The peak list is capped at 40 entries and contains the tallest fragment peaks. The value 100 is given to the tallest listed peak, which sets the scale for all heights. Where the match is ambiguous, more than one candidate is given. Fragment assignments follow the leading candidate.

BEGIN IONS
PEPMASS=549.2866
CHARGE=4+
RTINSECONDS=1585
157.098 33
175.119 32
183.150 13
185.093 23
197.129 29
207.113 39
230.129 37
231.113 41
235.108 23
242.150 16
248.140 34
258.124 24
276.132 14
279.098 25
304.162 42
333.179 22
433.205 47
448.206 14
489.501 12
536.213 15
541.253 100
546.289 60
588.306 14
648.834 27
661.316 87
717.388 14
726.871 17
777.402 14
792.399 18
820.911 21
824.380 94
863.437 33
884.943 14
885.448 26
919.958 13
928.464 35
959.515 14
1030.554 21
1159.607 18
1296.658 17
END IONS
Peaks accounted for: {"928.46": "y18++", "648.83": "y11++", "885.45": "y17++ isotope", "333.18": "y3", "820.91": "y15++", "1030.55": "y9", "1159.61": "y10", "1296.66": "y11", "726.87": "y13++", "242.15": "b3", "959.52": "y8", "884.94": "y17++", "777.40": "y14++", "717.39": "y6", "448.21": "y4", "919.96": "y18-NH3++"}
Assignment: AAVPSGASTGVHEALELRDGEK, 99%
Elemental formula: C92H152N28O34; Precursor mass error: +6.7 ppm; Matched intensity: 25%; Backbone bonds with an ion: 13 of 21; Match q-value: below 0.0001; Neutral mass: 2193.117 Da

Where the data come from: Proteins were subjected to digestion with trypsin. Measured on Q Exactive HF.